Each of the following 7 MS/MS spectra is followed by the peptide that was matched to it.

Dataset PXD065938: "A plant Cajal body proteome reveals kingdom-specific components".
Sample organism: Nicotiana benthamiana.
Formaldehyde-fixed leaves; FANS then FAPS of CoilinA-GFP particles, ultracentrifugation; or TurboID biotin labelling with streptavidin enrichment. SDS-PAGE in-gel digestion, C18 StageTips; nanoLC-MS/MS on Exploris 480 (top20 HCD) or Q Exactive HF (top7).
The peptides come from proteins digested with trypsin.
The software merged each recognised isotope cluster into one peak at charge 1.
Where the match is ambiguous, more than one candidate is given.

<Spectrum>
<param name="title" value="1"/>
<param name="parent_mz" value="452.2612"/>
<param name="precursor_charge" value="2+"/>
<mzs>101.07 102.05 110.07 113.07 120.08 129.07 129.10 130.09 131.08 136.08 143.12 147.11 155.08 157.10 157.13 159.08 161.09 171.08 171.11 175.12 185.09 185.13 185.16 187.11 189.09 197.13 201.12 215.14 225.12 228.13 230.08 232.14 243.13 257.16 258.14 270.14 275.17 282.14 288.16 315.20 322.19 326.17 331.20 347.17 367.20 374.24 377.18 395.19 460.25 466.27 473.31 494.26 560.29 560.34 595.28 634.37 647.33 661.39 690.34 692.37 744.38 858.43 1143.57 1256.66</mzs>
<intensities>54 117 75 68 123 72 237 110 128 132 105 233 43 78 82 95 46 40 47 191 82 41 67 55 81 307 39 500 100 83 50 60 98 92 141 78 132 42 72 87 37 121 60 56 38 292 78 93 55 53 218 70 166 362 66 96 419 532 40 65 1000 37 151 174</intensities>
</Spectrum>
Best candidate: ELTSVVQK, probability 0.95
Error: +0.6 ppm | Neutral mass: 902.508 Da | Stretches of unproven order: E1-L2
Ions assigned:
101.07 imm Q
102.05 a1
129.10 y1-H2O
130.09 y1-NH3
147.11 y1
215.14 a2
225.12 b2-H2O
243.13 b2
257.16 y2-H2O
258.14 y2-NH3
270.14 internal TSV-H2O
275.17 y2
288.16 internal TSV
322.19 y6-H2O 2+
326.17 b3-H2O
331.20 y6 2+
374.24 y3
473.31 y4
560.34 y5
661.39 y6

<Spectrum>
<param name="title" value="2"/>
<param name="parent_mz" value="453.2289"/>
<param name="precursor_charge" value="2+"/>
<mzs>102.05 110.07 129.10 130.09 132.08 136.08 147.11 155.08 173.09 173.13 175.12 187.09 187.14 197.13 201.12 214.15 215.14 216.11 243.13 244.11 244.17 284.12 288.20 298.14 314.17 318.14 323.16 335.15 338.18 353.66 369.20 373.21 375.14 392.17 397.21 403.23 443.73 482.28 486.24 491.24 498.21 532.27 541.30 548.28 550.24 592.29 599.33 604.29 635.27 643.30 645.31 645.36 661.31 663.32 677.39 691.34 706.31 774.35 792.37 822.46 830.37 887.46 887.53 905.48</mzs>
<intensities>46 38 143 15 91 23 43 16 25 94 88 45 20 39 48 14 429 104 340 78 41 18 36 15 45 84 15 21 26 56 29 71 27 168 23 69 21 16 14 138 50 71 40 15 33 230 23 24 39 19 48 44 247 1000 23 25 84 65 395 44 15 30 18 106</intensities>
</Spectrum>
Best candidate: IEATVGC(+57.02)R, probability 0.98
Error: -0.4 ppm | Neutral mass: 904.443 Da | Stretches of unproven order: none
Ions assigned:
102.05 imm E
155.08 internal AT-H2O
173.09 internal AT
173.13 internal TV-CO
175.12 y1
201.12 internal TV
215.14 a2
243.13 b2
314.17 b3
323.16 y6-H2O 2+
335.15 y2
375.14 y3-NH3
392.17 y3
397.21 b4-H2O
491.24 y4
592.29 y5
663.32 y6
774.35 y7-H2O
792.37 y7

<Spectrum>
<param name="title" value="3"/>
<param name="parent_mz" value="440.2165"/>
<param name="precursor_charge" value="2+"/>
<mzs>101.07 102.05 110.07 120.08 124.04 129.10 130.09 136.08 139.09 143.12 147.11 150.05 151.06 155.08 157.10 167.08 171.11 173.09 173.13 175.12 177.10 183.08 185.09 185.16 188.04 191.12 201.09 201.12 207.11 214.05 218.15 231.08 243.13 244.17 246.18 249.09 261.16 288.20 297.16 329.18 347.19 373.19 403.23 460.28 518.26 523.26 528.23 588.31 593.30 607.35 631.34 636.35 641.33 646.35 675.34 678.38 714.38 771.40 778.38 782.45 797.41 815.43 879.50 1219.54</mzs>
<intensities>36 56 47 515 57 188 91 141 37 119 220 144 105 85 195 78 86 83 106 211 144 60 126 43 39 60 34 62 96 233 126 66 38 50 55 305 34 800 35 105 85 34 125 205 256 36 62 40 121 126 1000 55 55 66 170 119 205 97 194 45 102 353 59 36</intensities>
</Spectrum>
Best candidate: TM(+15.99)LDDLR, probability 0.98
Error: +1.9 ppm | Neutral mass: 878.418 Da | Stretches of unproven order: none
Ions assigned:
175.12 y1
185.09 b2-CH4SO
231.08 b2-H2O
249.09 b2
288.20 y2
403.23 y3
518.26 y4
528.23 b5-CH4SO
631.34 y5
714.38 y6-CH4SO
778.38 y6

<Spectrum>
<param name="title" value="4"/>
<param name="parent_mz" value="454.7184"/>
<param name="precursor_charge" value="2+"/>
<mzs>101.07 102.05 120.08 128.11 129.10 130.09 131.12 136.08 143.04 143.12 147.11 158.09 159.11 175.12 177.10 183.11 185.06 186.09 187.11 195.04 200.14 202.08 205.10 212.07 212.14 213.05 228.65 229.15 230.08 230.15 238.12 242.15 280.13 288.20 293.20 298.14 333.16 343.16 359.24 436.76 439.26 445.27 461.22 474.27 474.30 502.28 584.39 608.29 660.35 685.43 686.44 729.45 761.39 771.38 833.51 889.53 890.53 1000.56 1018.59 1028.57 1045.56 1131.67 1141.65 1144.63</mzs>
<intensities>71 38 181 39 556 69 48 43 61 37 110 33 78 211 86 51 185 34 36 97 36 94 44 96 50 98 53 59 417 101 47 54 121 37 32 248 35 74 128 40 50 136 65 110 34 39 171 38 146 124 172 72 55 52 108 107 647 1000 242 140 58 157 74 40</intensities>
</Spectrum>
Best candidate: M(+15.99)TWDALR, probability 0.90
Error: +0.1 ppm | Neutral mass: 907.422 Da | Stretches of unproven order: none
Ions assigned:
158.09 y1-NH3
175.12 y1
288.20 y2
359.24 y3
474.27 y4
660.35 y5
761.39 y6

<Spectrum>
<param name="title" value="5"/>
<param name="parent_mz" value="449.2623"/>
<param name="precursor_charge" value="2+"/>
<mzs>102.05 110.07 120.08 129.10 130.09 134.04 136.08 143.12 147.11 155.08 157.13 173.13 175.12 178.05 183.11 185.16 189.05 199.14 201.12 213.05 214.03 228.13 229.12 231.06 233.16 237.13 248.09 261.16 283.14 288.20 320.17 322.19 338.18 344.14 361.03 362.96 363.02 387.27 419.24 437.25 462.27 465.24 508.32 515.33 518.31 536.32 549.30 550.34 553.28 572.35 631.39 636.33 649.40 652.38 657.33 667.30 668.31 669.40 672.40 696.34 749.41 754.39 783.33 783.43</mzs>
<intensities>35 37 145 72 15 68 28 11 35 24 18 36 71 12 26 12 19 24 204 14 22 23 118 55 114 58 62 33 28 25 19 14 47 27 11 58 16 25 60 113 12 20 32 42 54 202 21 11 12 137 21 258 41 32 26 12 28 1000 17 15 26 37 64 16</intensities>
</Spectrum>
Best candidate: VEPGQVLR, probability 0.95
Error: +2.3 ppm | Neutral mass: 896.510 Da | Stretches of unproven order: V1-E2
Ions assigned:
102.05 imm E
155.08 internal PG
175.12 y1
201.12 a2
228.13 internal QV
229.12 b2
283.14 internal PGQ
288.20 y2
387.27 y3
515.33 y4
572.35 y5
652.38 y6-NH3
669.40 y6

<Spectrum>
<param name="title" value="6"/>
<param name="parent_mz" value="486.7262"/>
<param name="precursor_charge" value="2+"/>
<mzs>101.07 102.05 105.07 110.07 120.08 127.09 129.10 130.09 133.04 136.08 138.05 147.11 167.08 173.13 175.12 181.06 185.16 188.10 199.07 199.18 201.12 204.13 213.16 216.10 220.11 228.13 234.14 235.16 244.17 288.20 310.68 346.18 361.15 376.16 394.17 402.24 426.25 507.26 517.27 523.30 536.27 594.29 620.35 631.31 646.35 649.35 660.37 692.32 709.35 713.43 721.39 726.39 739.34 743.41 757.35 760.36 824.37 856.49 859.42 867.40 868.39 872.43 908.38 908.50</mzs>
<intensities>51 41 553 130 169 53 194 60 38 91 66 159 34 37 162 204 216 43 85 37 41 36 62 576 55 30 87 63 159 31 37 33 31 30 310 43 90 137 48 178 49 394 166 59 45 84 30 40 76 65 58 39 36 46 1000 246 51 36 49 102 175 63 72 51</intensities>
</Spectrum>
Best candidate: SQYSIC(+57.02)SK, probability 0.99
Error: -0.4 ppm | Neutral mass: 971.438 Da | Stretches of unproven order: S1-Q2
Ions assigned:
101.07 imm Q
129.10 y1-H2O
130.09 y1-NH3
133.04 imm C(cam)
136.08 imm Y
147.11 y1
173.13 internal SI-CO
188.10 a2
199.07 b2-NH3
201.12 internal SI
216.10 b2
234.14 y2
361.15 b3-H2O
376.16 y3-H2O
394.17 y3
507.26 y4
594.29 y5
739.34 y6-H2O
757.35 y6
867.40 y7-H2O
868.39 y7-NH3

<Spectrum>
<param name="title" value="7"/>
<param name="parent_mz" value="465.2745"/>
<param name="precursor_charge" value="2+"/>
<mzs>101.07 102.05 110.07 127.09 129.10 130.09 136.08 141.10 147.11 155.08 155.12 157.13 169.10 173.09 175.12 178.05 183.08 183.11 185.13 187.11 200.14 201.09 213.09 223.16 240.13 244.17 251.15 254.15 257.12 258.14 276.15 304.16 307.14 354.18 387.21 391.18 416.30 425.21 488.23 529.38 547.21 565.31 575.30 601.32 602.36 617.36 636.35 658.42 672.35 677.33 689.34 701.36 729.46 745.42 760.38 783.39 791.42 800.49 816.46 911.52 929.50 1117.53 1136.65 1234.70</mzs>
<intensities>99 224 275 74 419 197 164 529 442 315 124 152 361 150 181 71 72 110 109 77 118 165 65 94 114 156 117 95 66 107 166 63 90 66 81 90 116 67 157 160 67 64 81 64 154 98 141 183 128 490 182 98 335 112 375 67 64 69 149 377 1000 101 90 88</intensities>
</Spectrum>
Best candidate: EAAEIIRK, probability 0.95
Error: +0.3 ppm | Neutral mass: 928.534 Da | Stretches of unproven order: I6-R7
Ions assigned:
102.05 a1
129.10 y1-H2O
130.09 y1-NH3
147.11 y1
173.09 a2
183.08 b2-H2O
201.09 b2
416.30 y3
529.38 y4
658.42 y5
729.46 y6
800.49 y7